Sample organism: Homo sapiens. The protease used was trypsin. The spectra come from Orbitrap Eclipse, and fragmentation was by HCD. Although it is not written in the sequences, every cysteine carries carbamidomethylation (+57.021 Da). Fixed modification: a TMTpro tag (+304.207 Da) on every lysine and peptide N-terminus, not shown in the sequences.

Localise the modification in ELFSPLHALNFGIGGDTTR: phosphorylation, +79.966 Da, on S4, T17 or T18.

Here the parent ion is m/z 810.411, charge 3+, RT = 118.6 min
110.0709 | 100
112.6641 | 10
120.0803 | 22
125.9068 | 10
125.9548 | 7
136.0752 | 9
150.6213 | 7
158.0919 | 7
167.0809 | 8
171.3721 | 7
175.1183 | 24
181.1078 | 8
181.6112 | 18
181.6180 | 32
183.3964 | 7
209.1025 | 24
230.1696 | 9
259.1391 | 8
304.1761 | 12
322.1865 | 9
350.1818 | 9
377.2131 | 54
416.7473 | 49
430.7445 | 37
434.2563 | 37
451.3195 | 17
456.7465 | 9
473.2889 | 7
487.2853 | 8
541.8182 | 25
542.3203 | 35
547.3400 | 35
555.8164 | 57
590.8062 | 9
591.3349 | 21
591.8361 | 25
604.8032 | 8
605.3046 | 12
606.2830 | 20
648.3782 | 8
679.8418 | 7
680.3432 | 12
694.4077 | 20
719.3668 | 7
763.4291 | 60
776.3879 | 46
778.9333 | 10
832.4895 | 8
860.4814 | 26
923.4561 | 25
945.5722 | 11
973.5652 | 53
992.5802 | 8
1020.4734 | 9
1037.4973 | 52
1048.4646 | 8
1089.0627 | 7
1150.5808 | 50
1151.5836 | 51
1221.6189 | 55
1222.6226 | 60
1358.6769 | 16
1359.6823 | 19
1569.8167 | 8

Take y3 at 377.2131, y10 at 1037.4973 and y12 at 1221.6189: this evidence fits S4 and not T17. The ion evidence from y3 at 377.2131, y10 at 1037.4973 and y12 at 1221.6189 matches a modified S4 and not a modification on T18. Assigned site S4: ELFS(ph)PLHALNFGIGGDTTR.

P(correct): 0.99
Fragment matches: imm. H = 110.0709, imm. F = 120.0803, y1-17 = 158.0919, y1 = 175.1183, int HA-28 = 181.1078, int HA = 209.1025, y2-17 = 259.1391, int LHA = 322.1865, y3 = 377.2131, b1 = 434.2563, b2 = 547.3400, b7-98^2+ = 555.8164, b8-98^2+ = 591.3349, b8-98^2+ iso1 = 591.8361, b7^2+ = 604.8032, y6 = 606.2830, y13^2+ = 679.8418, y13^2+ iso1 = 680.3432, b3 = 694.4077, y7 = 719.3668, b4-98 = 763.4291, y8 = 776.3879, b5-98 = 860.4814, y9 = 923.4561, b6-98 = 973.5652, y10-17 = 1020.4734, y10 = 1037.4973, y11 = 1150.5808, y11 iso1 = 1151.5836, y12 = 1221.6189, y12 iso1 = 1222.6226, y13 = 1358.6769, y13 iso1 = 1359.6823